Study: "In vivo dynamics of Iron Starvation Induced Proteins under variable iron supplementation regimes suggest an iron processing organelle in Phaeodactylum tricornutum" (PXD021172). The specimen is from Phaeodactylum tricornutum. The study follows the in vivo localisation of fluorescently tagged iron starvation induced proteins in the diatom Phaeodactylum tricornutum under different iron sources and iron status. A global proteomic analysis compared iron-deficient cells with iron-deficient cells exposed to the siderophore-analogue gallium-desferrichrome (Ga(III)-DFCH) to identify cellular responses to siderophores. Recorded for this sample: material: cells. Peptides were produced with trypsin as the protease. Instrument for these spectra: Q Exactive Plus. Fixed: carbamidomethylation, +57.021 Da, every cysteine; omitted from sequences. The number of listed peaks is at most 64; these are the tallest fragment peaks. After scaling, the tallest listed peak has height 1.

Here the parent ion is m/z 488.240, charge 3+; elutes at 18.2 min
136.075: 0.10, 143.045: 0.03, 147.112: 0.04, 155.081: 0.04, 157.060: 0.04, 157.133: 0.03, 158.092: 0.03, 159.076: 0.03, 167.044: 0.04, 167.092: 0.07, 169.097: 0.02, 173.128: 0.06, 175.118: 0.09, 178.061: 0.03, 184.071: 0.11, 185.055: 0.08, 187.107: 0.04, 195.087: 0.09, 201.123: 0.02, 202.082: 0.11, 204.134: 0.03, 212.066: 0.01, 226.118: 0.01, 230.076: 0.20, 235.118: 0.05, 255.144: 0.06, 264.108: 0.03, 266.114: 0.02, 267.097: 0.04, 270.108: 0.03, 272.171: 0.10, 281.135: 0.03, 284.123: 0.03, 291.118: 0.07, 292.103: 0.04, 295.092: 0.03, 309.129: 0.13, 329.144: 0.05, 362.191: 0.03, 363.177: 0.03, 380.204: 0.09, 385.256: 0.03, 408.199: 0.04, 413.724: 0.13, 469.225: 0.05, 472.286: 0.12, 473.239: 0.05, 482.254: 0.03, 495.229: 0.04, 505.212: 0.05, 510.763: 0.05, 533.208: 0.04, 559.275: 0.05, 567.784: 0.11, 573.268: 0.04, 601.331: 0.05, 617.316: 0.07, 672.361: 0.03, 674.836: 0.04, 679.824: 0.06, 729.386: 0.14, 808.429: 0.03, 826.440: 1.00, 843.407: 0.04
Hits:
#1 NDVNGHPGAESLPR (confidence 99%)
Modified residues: none
Elemental formula: C60H95N21O22
Calculated monoisotopic mass: 1461.6961 Da
Bonds covered: 13 of 13
Residues the ladder does not order: none
Peaks accounted for: internal-PG 155.081 | y1-NH3 158.092 | internal-GH-CO 167.092 | internal-SL-CO 173.128 | y1 175.118 | internal-GH 195.087 | internal-SL 201.123 | a2 202.082 | b2-H2O 212.066 | internal-PGA 226.118 | b2 230.076 | internal-HP 235.118 | y2-NH3 255.144 | y2 272.171 | internal-NGH 309.129 | b3 329.144 | internal-HPGA 363.177 | y3 385.256 | internal-VNGH 408.199 | y8²⁺ 413.724 | y4 472.286 | y9²⁺ 482.254 | y10²⁺ 510.763 | y11-NH3²⁺ 559.275 | y11²⁺ 567.784 | y5 601.331 | y12²⁺ 617.316 | y6 672.361 | y13²⁺ 674.836 | y7 729.386 | y8-H2O 808.429 | y8 826.440